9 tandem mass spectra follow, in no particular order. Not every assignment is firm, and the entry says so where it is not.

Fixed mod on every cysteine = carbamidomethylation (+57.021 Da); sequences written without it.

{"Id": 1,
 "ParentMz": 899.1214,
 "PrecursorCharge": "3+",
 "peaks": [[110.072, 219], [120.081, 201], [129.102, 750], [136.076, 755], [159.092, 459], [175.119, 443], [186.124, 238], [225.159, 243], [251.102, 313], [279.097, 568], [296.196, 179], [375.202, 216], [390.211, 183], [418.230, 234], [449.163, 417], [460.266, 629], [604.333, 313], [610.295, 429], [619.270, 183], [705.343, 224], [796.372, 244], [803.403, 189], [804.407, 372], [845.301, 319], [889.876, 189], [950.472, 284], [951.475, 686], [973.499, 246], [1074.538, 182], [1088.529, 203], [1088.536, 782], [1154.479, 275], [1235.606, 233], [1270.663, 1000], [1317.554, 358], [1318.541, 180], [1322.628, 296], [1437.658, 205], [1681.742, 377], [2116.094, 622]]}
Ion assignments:
1270.663  y13+
136.076  imm. Y
2116.094  y21+
279.097  b2+
449.163  b4-H2O+
604.333  y6+
251.102  a2+
973.499  y19++
418.230  y4+
120.081  imm. F
619.270  b6-H2O+
1074.538  y11+
Likeliest peptide: YDSTLGIFDADVKPVGDNAISVDGKV 90%
Elemental formula: C119H187N29O42
Error: +1.3 ppm
Bonds covered: 7 of 25

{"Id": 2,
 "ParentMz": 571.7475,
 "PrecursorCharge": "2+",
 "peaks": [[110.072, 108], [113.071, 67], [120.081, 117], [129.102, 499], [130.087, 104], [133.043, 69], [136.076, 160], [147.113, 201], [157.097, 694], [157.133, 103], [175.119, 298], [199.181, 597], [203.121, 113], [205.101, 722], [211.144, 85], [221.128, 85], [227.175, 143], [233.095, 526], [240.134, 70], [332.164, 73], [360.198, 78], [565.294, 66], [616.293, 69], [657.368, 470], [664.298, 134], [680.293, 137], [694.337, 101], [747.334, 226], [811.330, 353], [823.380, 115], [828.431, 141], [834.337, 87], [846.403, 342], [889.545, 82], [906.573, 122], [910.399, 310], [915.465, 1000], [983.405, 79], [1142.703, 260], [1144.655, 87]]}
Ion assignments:
205.101  a2+
233.095  b2+
129.102  y1-H2O+
811.330  y7+
846.403  y8-CH4SO+
910.399  y8+
747.334  y7-CH4SO+
147.113  y1+
680.293  y6+
130.087  y1-NH3+
332.164  b3+
616.293  y6-CH4SO+
Likeliest peptide: TMVMGDDM(+15.99)VK 45%; else TMVM(+15.99)GDDMVK 35%; else anything else 20%

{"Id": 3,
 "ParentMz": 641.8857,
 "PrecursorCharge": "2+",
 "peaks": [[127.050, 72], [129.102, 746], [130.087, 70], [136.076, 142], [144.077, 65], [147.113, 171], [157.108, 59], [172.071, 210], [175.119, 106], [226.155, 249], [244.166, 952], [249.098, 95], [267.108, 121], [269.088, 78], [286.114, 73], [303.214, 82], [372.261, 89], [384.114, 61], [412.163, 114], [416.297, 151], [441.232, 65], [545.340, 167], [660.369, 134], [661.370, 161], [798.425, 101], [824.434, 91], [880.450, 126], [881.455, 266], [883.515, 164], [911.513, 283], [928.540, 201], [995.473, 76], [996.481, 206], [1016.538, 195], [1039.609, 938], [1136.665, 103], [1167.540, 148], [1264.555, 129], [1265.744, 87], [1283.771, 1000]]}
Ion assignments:
244.166  y2+
1039.609  b9+
129.102  y1-H2O+
911.513  b8+
226.155  y2-H2O+
147.113  y1+
883.515  a8+
1136.665  b10+
798.425  b7+
372.261  y3+
130.087  y1-NH3+
Likeliest peptide: RPLLGCTIKPK 85%; else anything else 15%
Elemental formula: C57H103N17O14S
Error: -1.8 ppm
Bonds covered: 4 of 10

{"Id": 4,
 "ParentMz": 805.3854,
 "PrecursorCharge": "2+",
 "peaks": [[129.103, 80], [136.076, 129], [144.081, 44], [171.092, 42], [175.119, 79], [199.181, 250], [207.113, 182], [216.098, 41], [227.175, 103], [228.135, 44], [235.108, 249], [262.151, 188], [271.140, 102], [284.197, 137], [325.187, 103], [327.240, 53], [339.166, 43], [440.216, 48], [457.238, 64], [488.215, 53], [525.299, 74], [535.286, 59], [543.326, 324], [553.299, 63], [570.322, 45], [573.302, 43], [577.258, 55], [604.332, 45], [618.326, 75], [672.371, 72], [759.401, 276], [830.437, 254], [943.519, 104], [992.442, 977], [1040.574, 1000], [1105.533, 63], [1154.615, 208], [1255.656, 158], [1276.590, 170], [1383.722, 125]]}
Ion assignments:
992.442  y8+
235.108  b2+
262.151  y2+
207.113  a2+
1276.590  y11+
136.076  imm. Y
325.187  internal-NLP
271.140  internal-VGN
175.119  y1+
618.326  b6+
1105.533  y9+
577.258  y5+
488.215  b5-NH3+
Likeliest peptide: AYVGNLPW(+3.99)QAEDSR 85%; else anything else 15%
Elemental formula: C70H104N20O24
Error: +1.9 ppm
Bonds covered: 7 of 13

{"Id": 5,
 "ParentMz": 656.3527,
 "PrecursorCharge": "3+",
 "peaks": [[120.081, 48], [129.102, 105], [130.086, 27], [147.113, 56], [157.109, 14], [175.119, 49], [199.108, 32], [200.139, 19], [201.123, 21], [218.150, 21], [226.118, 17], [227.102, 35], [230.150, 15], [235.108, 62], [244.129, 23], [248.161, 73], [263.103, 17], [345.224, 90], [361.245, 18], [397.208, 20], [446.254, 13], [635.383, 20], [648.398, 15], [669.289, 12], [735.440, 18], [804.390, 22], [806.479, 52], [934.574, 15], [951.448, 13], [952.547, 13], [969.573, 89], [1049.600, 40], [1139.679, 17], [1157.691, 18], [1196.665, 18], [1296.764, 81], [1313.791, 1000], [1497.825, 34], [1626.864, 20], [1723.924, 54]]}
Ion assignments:
129.102  y1-H2O+
147.113  y1+
1723.924  y16+
1497.825  y14+
130.086  y1-NH3+
244.129  b3+
218.150  y2+
201.123  y2-NH3+
1626.864  y15+
200.139  y2-H2O+
226.118  b3-H2O+
Likeliest peptide: SGVPELDTSPSRPALLEAK 90%
Elemental formula: C85H143N23O30
Error: -0.4 ppm
Bonds covered: 5 of 18

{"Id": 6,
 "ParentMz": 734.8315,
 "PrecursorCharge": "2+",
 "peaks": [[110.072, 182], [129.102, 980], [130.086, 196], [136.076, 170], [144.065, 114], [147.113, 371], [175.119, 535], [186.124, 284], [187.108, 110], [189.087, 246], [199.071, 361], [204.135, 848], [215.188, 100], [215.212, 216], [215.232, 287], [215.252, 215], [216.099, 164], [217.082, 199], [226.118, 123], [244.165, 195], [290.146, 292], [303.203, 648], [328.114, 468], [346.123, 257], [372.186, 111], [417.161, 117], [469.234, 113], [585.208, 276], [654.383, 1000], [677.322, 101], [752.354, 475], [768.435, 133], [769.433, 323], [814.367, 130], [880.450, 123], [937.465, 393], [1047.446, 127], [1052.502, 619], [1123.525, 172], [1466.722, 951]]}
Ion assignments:
1052.502  y9+
175.119  y1+
752.354  y6+
328.114  b3-H2O+
937.465  y8+
199.071  b2-H2O+
290.146  y2+
346.123  b3+
189.087  a2+
217.082  b2+
1123.525  y10+
136.076  imm. Y
880.450  y7+
417.161  b4+
469.234  y8++
372.186  internal-AN(+0.98)GK
677.322  y12++
Likeliest peptide: DTEAN(+0.98)GKGYLEDR 99%
Elemental formula: C60H93N17O26
Error: +0.5 ppm
Bonds covered: 9 of 12

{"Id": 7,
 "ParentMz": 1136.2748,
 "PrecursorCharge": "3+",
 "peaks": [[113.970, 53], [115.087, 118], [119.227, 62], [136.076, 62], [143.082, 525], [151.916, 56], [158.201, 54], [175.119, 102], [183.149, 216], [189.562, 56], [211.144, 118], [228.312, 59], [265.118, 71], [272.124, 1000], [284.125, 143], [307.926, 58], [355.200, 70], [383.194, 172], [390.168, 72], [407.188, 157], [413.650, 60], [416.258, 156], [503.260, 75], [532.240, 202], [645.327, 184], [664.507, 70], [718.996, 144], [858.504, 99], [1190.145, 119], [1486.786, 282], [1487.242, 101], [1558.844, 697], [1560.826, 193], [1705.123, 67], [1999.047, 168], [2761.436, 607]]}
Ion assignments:
272.124  b3+
1558.844  y15+
143.082  b2+
183.149  internal-PL-CO
532.240  b5+
645.327  b6+
383.194  internal-PADV
416.258  y3+
284.125  internal-PAD
1190.145  y24++
115.087  a2+
211.144  internal-PL
175.119  y1+
858.504  y7+
390.168  internal-EYP
136.076  imm. Y
Likeliest peptide: AAEYPLPADVPAAAAPDKVPSSTGASITLLDIQR with an M+1 precursor 90%
Elemental formula: C151H245N39O50
Bonds covered: 9 of 33

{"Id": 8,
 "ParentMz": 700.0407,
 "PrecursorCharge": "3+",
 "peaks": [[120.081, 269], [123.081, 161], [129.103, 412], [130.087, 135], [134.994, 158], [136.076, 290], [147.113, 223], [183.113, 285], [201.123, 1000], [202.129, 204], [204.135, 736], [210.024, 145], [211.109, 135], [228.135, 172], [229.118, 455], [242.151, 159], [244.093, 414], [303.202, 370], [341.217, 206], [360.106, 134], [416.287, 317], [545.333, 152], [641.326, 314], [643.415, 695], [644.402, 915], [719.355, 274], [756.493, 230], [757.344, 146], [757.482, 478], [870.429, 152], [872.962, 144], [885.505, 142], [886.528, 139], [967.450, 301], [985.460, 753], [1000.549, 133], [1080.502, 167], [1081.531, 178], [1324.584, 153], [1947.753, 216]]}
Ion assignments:
201.123  a2+
644.402  y6+
985.460  b8+
204.135  y2+
757.482  y7+
229.118  b2+
244.093  internal-NE
129.103  y1-H2O+
303.202  y3+
416.287  y4+
967.450  b8-H2O+
719.355  b12-NH3++
147.113  y1+
341.217  internal-VLQ
202.129  a2+ isotope
1081.531  b9-NH3+
228.135  internal-LN
242.151  internal-LQ
1324.584  b11-NH3+
545.333  y5+
870.429  b7+
886.528  y8+
130.087  y1-NH3+
211.109  b2-H2O+
360.106  internal-EDD
1000.549  y9+
Likeliest peptide: EVLQREDDLNEIVQ(+0.98)LVGK 99%
Elemental formula: C90H152N24O33
Error: +2.3 ppm
Bonds covered: 12 of 17

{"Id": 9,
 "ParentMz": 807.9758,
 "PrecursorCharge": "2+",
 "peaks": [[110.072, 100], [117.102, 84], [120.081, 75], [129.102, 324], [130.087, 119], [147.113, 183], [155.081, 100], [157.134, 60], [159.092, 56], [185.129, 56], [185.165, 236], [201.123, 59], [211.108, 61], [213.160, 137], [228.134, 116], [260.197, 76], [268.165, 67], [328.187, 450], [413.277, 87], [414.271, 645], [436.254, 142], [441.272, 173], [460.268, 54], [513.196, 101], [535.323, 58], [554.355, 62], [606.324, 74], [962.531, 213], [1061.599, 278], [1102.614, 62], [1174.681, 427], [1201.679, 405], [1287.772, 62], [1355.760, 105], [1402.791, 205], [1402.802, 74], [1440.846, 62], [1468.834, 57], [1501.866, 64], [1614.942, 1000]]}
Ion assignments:
1614.942  precursor+
414.271  y4+
328.187  b3+
1174.681  y11+
1201.679  b11+
129.102  y1-H2O+
1061.599  y10+
185.165  a2+
962.531  y9+
1402.791  y13+
147.113  y1+
441.272  b4+
213.160  b2+
130.087  y1-NH3+
1355.760  b13+
155.081  internal-PG
413.277  a4+
260.197  y2+
268.165  internal-PGI
1501.866  y14+
1440.846  a14+
554.355  b5+
1102.614  b10+
1287.772  y12+
1468.834  b14+
Likeliest peptide: IVDILVEQGIVPGIK + a sodium ion in place of a proton (+21.982 Da) (site open) 90%

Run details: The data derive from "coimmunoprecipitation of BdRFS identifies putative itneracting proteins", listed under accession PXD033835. The sample material stems from Brachypodium distachyon. Proteins were cut into peptides with trypsin. What were the spectra measured on? Q Exactive HF. Fragment peaks have been charge-reduced to 1+ wherever their charge could be determined.